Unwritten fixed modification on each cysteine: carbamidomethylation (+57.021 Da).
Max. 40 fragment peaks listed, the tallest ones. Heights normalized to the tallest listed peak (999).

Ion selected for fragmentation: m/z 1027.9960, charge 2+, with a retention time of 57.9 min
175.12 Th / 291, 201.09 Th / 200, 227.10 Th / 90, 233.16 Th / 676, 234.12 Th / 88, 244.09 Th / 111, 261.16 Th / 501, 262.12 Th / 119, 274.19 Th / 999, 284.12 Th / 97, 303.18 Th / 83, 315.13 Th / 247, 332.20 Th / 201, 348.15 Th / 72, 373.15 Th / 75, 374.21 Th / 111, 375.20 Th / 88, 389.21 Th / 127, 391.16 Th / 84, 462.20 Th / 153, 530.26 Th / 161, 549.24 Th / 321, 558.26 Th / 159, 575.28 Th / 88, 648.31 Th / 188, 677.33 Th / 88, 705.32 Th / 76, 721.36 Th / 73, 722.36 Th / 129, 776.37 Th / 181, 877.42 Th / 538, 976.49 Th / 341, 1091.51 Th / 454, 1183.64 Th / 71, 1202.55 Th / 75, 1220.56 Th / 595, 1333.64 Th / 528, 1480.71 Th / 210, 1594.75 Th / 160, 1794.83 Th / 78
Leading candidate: FIAENFLEDVTQVCDVR (99%)
Modified residues: only the fixed ones | Mass error: -0.2 ppm | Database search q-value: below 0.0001 | Protein match: Purine nucleoside phosphorylase DeoD-type (deoD, B6ER81) | Residues: 28-44 | Species: Aliivibrio salmonicida | Order not fixed by the main ion series: F1-I2
Fragment ions:
  175.12 y1
  274.19 y2
  389.21 y3
  549.24 y4
  648.31 y5
  776.37 y6
  877.42 y7
  976.49 y8
  1091.51 y9
  1220.56 y10
  1333.64 y11
  1480.71 y12
  1594.75 y13
  1794.83 y15
  261.16 b2
  332.20 b3
  575.28 b5
  722.36 b6
  1202.55 y10-18
  558.26 b5-17
  705.32 b6-17
  233.16 a2
  201.09 int AE
  234.12 int NF-28
  244.09 int EN
  262.12 int NF
  315.13 int AEN
  373.15 int ENF-18
  375.20 int NFL
  391.16 int ENF
  462.20 int AENF

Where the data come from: Sample species: Aliivibrio salmonicida LFI1238. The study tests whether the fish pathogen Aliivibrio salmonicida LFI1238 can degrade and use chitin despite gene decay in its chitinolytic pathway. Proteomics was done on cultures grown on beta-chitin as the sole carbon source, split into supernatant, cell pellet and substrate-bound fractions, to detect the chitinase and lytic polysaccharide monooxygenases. Sample conditions: strain: LFI1238; medium: minimal medium with 1% beta-chitin as sole carbon source; time: mid-exponential phase. Proteolytic enzyme: trypsin. The instrument in this experiment was Q Exactive; ions were fragmented by HCD.